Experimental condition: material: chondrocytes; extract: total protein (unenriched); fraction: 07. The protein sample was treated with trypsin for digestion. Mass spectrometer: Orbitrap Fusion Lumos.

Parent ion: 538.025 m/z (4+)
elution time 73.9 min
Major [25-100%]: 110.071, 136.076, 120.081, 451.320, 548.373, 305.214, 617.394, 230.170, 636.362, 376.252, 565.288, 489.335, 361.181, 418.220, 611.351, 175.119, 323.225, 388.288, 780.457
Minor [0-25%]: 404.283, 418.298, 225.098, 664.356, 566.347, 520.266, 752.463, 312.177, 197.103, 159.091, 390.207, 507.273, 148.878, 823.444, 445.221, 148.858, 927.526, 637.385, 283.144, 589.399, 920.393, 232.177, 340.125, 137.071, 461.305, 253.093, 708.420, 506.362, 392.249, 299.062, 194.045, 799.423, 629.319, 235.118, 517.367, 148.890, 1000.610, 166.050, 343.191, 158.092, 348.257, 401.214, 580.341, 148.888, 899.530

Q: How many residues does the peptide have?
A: It contains 16 residues.

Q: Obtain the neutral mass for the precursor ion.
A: Evaluating 4 × (m/z − 1.00728) gives 2148.071 Da.

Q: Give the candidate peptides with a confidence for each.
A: RGFGFVYFQSHDAADK(+304.21)
Match probability: 99%

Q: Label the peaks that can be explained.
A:
110.071	imm H
120.081	imm F
136.076	imm Y
197.103	b2-17
283.144	b5^2+
305.214	tag ion
340.125	internal-SHD
343.191	b3-18
418.220	b4
451.320	y1
565.288	b5
566.347	y2
636.362	a6
637.385	y3
664.356	b6
708.420	y4
823.444	y5

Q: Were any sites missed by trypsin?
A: 1, C-terminal to R1.

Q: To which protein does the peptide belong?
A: Heterogeneous nuclear ribonucleoprotein A0 (Hnrnpa0, Q9CX86), residues 139 to 154.

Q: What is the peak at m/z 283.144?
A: At m/z 283.144: b5^2+, corresponding to the first 5 residues (RGFGF), charge 2+.